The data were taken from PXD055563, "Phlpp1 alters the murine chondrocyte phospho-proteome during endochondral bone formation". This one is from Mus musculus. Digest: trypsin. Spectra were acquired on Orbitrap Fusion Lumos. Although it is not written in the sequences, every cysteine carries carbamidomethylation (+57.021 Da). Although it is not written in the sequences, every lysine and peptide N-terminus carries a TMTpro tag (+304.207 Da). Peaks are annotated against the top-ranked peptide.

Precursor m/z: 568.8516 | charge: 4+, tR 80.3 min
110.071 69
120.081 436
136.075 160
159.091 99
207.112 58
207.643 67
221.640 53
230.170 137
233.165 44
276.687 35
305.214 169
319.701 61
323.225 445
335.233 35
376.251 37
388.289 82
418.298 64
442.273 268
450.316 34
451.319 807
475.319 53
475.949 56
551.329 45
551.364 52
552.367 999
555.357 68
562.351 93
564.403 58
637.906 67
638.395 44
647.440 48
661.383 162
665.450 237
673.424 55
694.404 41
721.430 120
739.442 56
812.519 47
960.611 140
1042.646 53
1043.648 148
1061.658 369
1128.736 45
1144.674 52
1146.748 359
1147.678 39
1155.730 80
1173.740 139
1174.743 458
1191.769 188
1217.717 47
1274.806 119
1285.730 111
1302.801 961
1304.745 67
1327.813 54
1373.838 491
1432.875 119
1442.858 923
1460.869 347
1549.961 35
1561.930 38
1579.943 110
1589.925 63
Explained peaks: none made
Call: unassigned
Measured neutral mass: 2271.377 Da